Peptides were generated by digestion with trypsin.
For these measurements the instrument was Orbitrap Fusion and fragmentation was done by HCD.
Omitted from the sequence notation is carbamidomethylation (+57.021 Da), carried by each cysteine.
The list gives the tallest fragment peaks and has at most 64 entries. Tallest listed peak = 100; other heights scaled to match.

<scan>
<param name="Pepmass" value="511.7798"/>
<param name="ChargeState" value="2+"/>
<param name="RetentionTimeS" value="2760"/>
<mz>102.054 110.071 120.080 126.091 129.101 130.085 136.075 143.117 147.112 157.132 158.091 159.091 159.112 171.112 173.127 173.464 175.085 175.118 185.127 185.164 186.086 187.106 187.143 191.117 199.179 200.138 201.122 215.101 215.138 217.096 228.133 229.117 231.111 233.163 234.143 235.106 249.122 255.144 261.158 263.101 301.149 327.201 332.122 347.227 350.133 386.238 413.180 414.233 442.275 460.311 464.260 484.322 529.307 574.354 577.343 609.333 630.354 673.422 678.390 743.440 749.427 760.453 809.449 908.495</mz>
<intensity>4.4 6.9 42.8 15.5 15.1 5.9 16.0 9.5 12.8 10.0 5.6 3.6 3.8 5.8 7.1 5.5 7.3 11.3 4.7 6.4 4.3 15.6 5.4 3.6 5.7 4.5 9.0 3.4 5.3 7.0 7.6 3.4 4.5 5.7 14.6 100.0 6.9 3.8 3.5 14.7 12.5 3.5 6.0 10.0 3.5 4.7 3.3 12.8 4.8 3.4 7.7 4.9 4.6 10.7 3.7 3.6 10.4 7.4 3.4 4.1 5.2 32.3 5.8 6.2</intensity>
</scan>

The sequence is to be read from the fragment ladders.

Precursor at m/z 511.7798 and 2+, hence neutral mass 1021.545 Da.

y ladder, read from the C-terminal end, beginning with water plus a proton (19.018):
y1 147.112: +128.094 = K
y2 234.143: +87.031 = S
y3 347.227: +113.084 = L/I
y4 460.311: +113.084 = L/I
y5 574.354: +114.043 = N
y6 673.422: +99.068 = V
y7 760.453: +87.031 = S
The last y ion falls 262.10 short of MH+, which corresponds to a gap consistent with D + F, or M + M

b series | from N-terminus | start H+ (1.007):
b2 263.101: +262.094 = a gap consistent with D + F, or M + M
b3 350.133: +87.032 = S

What the steps support is <262.094>SVNLLSK; they leave the rest open. L = Leu or Ile.

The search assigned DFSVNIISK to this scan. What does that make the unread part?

- DF: calculated 262.095, observed 262.094
The whole peptide comes to 1021.544 Da, against 1021.545 measured.

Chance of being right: 99%
Identified fragments: immonium F (120.08), y1-H2O (129.10), y1-NH3 (130.09), y1 (147.11), internal SV-CO (159.11), internal IS-CO (173.13), internal SV (187.11), internal NI-CO (200.14), internal IS (201.12), internal NI (228.13), y2 (234.14), a2 (235.11), b2 (263.10), internal SVN (301.15), internal VNI (327.20), b3-H2O (332.12), y3 (347.23), b3 (350.13), internal SVNI (414.23), y4 (460.31), y5 (574.35), y6 (673.42), y7 (760.45)